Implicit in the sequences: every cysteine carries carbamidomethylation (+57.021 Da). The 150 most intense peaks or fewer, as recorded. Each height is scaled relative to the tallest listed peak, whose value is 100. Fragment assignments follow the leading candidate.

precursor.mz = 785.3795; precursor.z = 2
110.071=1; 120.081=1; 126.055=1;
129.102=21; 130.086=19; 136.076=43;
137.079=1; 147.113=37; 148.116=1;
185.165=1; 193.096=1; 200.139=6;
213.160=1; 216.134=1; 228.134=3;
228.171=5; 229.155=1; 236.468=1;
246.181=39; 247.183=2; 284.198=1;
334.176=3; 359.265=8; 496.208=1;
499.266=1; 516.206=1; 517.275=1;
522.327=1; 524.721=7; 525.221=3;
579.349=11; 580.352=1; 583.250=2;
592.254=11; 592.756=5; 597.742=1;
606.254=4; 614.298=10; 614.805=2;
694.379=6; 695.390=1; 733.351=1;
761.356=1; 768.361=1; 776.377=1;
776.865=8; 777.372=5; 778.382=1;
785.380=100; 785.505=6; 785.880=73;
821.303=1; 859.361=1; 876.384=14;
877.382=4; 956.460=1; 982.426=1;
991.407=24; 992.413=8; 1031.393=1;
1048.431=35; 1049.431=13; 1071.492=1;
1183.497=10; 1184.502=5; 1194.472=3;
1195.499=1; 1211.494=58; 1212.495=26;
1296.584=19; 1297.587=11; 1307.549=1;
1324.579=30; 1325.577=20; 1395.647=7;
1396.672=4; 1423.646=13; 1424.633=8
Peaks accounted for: 147.113 is y1 +K, 246.181 is y2 +V, 359.265 is y3 +I, 522.327 is y4 +Y, 579.349 is y5 +G, 694.379 is y6 +D, 1071.492 is y9 +DFD, 228.134 is b2 +NL, 499.266 is b4 +DR, 761.356 is b6 +DF, 876.384 is b7 +D, 991.407 is b8 +D, 496.208 is b8++, 1048.431 is b9 +G, 524.721 is b9++, 1211.494 is b10 +Y, 606.254 is b10++, 1324.579 is b11 +I, 1423.646 is b12 +V, 129.102 is y1-H2O, 130.086 is y1-NH3, 228.171 is y2-H2O, 229.155 is y2-NH3, 859.361 is b7-NH3, 516.206 is b9-NH3++, 1194.472 is b10-NH3, 597.742 is b10-NH3++, 1307.549 is b11-NH3, 200.139 is a2, 1183.497 is a10, 1296.584 is a11, 1395.647 is a12, 776.377 is precursor-H2O++, 776.865 is precursor-NH3++, 785.380 is precursor++, 185.165 is internal-IV-CO, 213.160 is internal-IV, 334.176 is internal-GYI, 120.081 is Imm-F, 136.076 is Imm-Y, 137.079 is Imm-Y isotope, 148.116 is y1 isotope, 247.183 is y2 isotope, 525.221 is b9++ isotope, 580.352 is y5 isotope, 777.372 is precursor-NH3++ isotope, 785.880 is precursor++ isotope, 877.382 is b7 isotope, 992.413 is b8 isotope, 1049.431 is b9 isotope, 1184.502 is a10 isotope, 1212.495 is b10 isotope, 1297.587 is a11 isotope, 1325.577 is b11 isotope
Interpretation: NLDRDFDDGYIVK
Match confidence: almost certain
Next best: none in contention
Modifications: none | Chemical formula: C69H104N18O24 | Precursor mass error: -1.7 ppm | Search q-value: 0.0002 | Neutral mass: 1568.744 Da | Stretches of unproven order: N1-L2, D3-R4, D5-F6

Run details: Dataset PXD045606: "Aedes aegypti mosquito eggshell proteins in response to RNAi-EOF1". Source species: Aedes aegypti aegypti. Recorded for this sample: material: eggshell from mature ovarian follicles; extract: 6 M guanidine hydrochloride extraction, gel band; time: 4 days after blood meal. Enzyme used for proteolysis: trypsin. MS used: Q Exactive Plus.